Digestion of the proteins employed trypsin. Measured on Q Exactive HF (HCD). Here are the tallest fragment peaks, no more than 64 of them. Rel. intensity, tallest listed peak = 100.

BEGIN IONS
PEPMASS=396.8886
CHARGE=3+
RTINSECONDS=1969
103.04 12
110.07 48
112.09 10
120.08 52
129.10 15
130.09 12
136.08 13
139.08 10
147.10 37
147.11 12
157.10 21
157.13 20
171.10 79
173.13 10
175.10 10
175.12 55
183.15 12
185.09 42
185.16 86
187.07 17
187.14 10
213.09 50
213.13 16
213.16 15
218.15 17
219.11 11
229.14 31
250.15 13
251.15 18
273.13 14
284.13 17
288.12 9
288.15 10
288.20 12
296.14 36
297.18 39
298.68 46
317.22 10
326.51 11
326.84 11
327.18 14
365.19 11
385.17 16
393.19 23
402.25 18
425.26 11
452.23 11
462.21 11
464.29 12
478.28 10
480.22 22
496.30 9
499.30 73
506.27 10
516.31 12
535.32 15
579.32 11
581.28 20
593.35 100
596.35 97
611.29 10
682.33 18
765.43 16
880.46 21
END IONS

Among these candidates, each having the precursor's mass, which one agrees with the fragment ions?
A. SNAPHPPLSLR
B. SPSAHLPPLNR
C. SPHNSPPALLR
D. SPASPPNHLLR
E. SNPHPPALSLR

SPSAHLPPLNR, labeled B.

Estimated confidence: 99%
Fragment annotation: [(110.07, "H immonium"), (112.09, "R-NH3 immonium"), (157.10, "a2"), (175.12, "y1"), (185.09, "b2"), (250.15, "y4++"), (296.14, "SAH internal"), (298.68, "y5++"), (393.19, "PSAH internal"), (402.25, "y3"), (452.23, "a5"), (462.21, "b5-H2O"), (480.22, "b5"), (499.30, "y4"), (506.27, "PSAHL internal"), (579.32, "y5-NH3"), (596.35, "y5")]
Likely co-fragmented peptide: LVPDATPAHIR (3+), giving b2 213.16, y2 288.20, y3 425.26, y4 496.30, y5 593.35, y8 880.46